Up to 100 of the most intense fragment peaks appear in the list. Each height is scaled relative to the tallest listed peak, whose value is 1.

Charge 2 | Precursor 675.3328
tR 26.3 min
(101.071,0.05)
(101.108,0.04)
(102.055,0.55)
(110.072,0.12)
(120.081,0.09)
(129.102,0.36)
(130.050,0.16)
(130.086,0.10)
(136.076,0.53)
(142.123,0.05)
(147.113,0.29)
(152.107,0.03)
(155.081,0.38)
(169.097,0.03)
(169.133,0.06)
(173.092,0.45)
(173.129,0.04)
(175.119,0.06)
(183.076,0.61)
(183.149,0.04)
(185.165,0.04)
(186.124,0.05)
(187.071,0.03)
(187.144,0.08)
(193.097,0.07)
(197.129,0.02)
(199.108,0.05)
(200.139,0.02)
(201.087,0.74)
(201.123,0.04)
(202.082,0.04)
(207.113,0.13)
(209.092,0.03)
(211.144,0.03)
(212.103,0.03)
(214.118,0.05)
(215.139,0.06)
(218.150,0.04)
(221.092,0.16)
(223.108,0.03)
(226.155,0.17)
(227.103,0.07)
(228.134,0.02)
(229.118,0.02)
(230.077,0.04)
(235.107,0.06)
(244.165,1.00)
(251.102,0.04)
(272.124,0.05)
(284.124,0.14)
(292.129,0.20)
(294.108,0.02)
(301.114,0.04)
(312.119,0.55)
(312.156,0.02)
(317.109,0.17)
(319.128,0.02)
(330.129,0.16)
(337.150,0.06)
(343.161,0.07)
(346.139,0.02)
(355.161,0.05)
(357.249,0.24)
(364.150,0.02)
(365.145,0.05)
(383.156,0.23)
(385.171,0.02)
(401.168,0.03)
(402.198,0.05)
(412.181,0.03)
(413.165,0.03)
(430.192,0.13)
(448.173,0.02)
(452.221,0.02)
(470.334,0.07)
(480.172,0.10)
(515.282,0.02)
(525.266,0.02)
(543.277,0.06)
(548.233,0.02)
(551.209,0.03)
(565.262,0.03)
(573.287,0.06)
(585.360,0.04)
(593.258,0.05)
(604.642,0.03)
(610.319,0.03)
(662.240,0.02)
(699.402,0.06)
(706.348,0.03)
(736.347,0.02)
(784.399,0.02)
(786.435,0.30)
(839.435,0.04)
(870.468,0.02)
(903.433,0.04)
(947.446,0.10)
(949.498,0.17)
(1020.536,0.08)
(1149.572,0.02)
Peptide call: EAEAYSNDILPK
Estimated probability: 0.99
Modifications: none | Formula: C59H92N14O22 | Precursor mass error: -0.0 ppm | Explained intensity: 71% | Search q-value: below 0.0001 | Protein match: Protein HflK (hflK, B6EMQ5) | Species: Aliivibrio salmonicida | Measured neutral mass: 1348.651 Da
Peak identities: Imm-K = 101.11; a1 = 102.06; y1-H2O = 129.10; y1-NH3 = 130.09; Imm-Y = 136.08; y1 = 147.11; a2 = 173.09; b2-H2O = 183.08; LP-CO internal = 183.15; b2 = 201.09; DI-CO internal = 201.12; SN internal = 202.08; AY-CO internal = 207.11; LP internal = 211.14; YS-CO internal = 223.11; y2-H2O = 226.16; DI internal = 229.12; ND internal = 230.08; AY internal = 235.11; y2 = 244.17; YS internal = 251.10; AEA internal = 272.12; b3-H2O = 312.12; SND internal = 317.11; b3 = 330.13; NDI internal = 343.16; EAY-H2O internal = 346.14; y3 = 357.25; EAY internal = 364.15; YSN internal = 365.15; b4-H2O = 383.16; b4 = 401.17; SNDI internal = 430.19; y4 = 470.33; YSND internal = 480.17; y5 = 585.36; y6 = 699.40; y7 = 786.44; y8 = 949.50; y9 = 1020.54; y10 = 1149.57

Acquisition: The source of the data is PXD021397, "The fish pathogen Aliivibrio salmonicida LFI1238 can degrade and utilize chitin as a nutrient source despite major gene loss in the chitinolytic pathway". The sample was prepared from Aliivibrio salmonicida LFI1238. Sample conditions: strain: LFI1238; medium: minimal medium with 1% beta-chitin as sole carbon source; time: mid-exponential phase. The peptides result from digestion with trypsin. The mass spectrometer used was Q Exactive, with HCD as the fragmentation method.